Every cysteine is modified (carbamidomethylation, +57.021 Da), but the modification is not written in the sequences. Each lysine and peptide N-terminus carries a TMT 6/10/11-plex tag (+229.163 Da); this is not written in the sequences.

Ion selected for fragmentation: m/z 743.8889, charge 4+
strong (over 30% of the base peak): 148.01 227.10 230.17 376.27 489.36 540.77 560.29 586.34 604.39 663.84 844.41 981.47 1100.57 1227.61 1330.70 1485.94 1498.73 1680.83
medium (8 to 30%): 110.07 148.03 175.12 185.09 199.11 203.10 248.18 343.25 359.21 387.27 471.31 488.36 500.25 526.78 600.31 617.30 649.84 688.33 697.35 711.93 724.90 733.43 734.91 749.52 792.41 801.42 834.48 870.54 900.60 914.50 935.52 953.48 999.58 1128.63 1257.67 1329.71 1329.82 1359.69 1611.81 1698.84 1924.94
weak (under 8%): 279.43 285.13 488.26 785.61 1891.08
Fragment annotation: 376.27 is y1+, 489.36 is y2+, 604.39 is y3+, 733.43 is y4+, 834.48 is y5+, 935.52 is y6+, 560.29 is b3+, 697.35 is b4+, 844.41 is b5+, 981.47 is b6+, 540.77 is b7++, 1227.61 is b8+, 663.84 is b9++, 1498.73 is b11+, 500.25 is b11+++, 1611.81 is b12+, 1698.84 is b13+, 1924.94 is b15+, 1257.67 is y9-NH3+, 1680.83 is b13-H2O+, 953.48 is a6+, 185.09 is internal SP, 199.11 is internal PE-CO, 203.10 is internal TT, 227.10 is internal PE, 285.13 is internal HF, 110.07 is imm(H), 230.17 is cleaved tag
What it could be: {"SQDHFHVFVGDLSPEITTEDIK": "99%"}
Modified residues: only the fixed ones
Elemental formula: C128[13C]8H208N30[15N]2O42
Calculated mass: 2971.5333 Da
Precursor error: -2.3 ppm
Matched intensity: 57%
Protein's organism: Mus musculus

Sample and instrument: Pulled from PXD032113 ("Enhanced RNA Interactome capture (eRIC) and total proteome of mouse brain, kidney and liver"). The sample derives from Mus musculus. Ex vivo enhanced RNA interactome capture (eRIC) was used to define the RNA-bound proteomes of mouse brain, kidney and liver, comparing UV-crosslinked organ cryosections with non-crosslinked controls and with the total proteome input. The sample: strain: C57BL/6J; genotype: wild type. The proteins underwent trypsin digestion. The experiment used Orbitrap Fusion Lumos as its mass spectrometer.